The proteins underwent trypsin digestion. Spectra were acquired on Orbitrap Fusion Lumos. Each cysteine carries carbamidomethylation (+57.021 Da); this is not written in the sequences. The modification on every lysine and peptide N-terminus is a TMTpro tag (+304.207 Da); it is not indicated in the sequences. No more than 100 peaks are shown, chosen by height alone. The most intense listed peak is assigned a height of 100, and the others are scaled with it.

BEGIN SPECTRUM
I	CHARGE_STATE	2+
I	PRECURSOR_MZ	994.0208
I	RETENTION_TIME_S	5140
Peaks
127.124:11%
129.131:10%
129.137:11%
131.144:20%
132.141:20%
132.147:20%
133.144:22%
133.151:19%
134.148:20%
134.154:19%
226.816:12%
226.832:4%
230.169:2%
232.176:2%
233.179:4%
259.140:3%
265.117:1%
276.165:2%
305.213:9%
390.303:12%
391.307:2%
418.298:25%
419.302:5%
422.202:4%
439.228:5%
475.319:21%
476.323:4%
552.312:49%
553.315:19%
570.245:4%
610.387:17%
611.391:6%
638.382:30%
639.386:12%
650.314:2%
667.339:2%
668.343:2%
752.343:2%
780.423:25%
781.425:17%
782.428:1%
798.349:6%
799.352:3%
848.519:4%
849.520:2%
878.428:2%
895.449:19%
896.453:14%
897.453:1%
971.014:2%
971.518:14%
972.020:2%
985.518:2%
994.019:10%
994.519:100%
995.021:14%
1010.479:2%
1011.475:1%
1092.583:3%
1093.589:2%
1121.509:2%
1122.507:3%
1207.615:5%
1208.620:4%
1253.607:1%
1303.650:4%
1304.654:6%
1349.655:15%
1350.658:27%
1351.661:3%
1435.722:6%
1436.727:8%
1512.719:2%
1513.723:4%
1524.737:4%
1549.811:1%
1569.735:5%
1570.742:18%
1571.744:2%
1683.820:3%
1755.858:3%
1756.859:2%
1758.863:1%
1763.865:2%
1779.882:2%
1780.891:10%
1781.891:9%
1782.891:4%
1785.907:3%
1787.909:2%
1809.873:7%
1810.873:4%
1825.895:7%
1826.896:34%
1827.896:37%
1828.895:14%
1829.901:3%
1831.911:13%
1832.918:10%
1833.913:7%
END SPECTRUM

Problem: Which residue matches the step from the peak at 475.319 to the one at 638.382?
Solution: They sit 163.063 apart, and that matches tyrosine (Y) (residue mass 163.063).

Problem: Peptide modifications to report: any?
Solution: Yes, the peptide is modified: formylation on T6.

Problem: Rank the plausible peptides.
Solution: LGYPIT(fo)DDLDIYTR (confidence 90%)

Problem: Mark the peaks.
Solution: 552.312: y4; 638.382: b3; 418.298: b1; 780.423: y6; 133.144: reporter; 475.319: b2; 131.144: reporter; 132.147: reporter; 134.148: reporter; 132.141: reporter; 895.449: y7; 134.154: reporter; 553.315: y4 isotope; 133.151: reporter; 781.425: y6 isotope; 610.387: a3; 1349.655: y11; 896.453: y7 isotope; 639.386: b3 isotope; 390.303: a1; 129.137: reporter; 127.124: reporter; 129.131: reporter; 994.019: precursor^2+; 305.213: tag ion; 1436.727: b10 isotope; 611.391: a3 isotope; 1435.722: b10; 1569.735: y13; 419.302: b1 isotope; 439.228: y3; 1207.615: b8; 422.202: y3-NH3; 1208.620: b8 isotope; 1513.723: y12 isotope; 476.323: b2 isotope; 848.519: b5; 1092.583: b7; 259.140: y2-NH3; 1122.507: y9-H2O isotope; 1093.589: b7 isotope; 650.314: y5-NH3; 1512.719: y12; 667.339: y5; 276.165: y2; 1121.509: y9-H2O; 668.343: y5 isotope; 1010.479: y8; 849.520: b5 isotope; 878.428: y7-NH3; 391.307: a1 isotope; 897.453: y7 2nd isotope; 782.428: y6 2nd isotope; 265.117: int YT; 1011.475: y8 isotope